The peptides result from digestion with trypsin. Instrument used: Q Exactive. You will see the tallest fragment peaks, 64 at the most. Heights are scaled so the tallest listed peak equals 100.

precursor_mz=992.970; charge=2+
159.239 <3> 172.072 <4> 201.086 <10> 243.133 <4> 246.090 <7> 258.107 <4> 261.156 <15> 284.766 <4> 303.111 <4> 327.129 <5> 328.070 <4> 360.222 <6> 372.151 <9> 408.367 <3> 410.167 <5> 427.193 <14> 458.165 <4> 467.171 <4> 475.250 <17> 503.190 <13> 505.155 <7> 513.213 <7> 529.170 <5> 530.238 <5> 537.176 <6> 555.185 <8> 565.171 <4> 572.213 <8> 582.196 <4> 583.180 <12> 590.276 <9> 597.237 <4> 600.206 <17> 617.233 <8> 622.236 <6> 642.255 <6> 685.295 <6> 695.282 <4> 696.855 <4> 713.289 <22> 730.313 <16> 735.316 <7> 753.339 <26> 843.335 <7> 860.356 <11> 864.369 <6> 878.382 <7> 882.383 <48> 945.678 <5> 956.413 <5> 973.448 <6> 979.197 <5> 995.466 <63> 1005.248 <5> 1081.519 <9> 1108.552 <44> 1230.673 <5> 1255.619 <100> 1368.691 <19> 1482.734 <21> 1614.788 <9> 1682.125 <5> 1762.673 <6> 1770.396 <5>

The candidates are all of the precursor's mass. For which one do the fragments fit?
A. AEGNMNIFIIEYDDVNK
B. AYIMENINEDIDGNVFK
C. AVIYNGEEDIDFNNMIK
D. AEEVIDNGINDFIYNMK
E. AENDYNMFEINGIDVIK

A - AEGNMNIFIIEYDDVNK. The b and y ion matches total 17 for A, 0 for B, 0 for C, 1 for D and 2 for E.

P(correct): 0.99
Explained peaks:
261.156 y2
360.222 y3
475.250 y4
590.276 y5
753.339 y6
882.383 y7
995.466 y8
1108.552 y9
1255.619 y10
1368.691 y11
1482.734 y12
201.086 b2
258.107 b3
372.151 b4
503.190 b5
617.233 b6
730.313 b7
864.369 y7-H2O
600.206 b6-NH3
713.289 b7-NH3
860.356 b8-NH3
973.448 b9-NH3
172.072 internal-GN
243.133 internal-IE
246.090 internal-NM
303.111 internal-GNM